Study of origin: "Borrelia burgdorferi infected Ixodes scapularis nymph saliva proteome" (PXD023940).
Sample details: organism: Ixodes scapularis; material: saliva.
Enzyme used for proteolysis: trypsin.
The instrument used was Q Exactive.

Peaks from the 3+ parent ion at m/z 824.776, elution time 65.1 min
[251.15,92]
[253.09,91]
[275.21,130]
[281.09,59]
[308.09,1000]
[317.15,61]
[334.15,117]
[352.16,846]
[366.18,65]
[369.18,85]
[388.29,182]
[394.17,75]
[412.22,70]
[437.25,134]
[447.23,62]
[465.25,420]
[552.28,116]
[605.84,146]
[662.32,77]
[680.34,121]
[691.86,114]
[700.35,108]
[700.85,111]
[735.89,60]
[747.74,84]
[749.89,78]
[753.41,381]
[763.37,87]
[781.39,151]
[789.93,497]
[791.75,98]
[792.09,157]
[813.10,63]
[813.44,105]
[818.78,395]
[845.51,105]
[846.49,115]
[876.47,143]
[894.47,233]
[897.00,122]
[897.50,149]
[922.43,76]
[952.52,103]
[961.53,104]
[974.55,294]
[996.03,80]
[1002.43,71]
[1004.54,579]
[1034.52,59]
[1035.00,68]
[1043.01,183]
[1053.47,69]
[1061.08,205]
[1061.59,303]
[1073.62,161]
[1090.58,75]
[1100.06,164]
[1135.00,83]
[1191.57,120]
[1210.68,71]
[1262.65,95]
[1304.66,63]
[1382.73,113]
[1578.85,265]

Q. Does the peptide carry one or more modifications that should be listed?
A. No.

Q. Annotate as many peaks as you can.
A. 352.16 b3; 1004.54 y18^2; 789.93 y14^2; 465.25 b4; 818.78 prec-18^3; 753.41 y20^3; 1061.59 y19^2 iso1; 974.55 y8; 1578.85 y14; 894.47 b8; 1061.08 y19^2; 1043.01 b19^2; 388.29 y3; 1073.62 y9; 792.09 y21^3 iso1; 781.39 b7; 897.50 y16^2 iso1; 605.84 y10^2; 876.47 b8-18; 437.25 a4; 275.21 y2; 897.00 y16^2; 680.34 b6; 334.15 b3-18; 552.28 b5; 1382.73 y12; 700.85 b13^2 iso1; 700.35 b13^2; 845.51 y7; 952.52 y17-17^2; 791.75 y21^3; 1262.65 b12; 251.15 int HL; 253.09 int DH; 763.37 b7-18; 369.18 int PVGD; 996.03 y18-17^2; 749.89 b14^2; 662.32 b6-18; 1090.58 b10; 1210.68 y10; 366.18 int DHL; 447.23 b4-18; 317.15 int SQT

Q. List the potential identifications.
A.
1. VDHLSQTLPVGDHVETLQDLKK (0.99)